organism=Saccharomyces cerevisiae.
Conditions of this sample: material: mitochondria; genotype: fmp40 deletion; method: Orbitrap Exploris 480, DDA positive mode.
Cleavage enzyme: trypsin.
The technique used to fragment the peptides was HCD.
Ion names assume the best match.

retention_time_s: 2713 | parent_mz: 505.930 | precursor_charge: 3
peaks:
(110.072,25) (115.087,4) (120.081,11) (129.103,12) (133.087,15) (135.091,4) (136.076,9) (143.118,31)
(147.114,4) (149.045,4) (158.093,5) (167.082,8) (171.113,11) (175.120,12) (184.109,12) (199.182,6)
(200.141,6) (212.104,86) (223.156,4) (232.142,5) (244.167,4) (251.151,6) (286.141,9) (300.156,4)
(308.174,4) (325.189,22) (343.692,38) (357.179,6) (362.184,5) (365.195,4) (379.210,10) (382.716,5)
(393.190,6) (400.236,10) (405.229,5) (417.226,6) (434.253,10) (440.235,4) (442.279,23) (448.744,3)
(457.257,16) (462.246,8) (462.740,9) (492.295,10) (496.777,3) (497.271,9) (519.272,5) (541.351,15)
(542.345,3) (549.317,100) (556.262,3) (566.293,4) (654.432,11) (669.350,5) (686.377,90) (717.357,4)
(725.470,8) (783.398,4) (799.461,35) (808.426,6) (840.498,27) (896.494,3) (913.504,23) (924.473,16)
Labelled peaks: 175.12 y1+ +R; 566.29 y4+ +YEV; 808.43 y6+ +EL; 158.09 y1-NH3+; 136.08 immonium Y
Leading candidate: ESSIYKELYEVR (highly likely, 90%)
Calculated mass: 1514.7617 Da | Share of listed intensity explained: 4% | Cleavages seen: 3 of 11 | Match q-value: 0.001 | Precursor neutral mass: 1514.768 Da | Residues whose order the peaks leave open: E1-K6, E7-L8, Y9-V11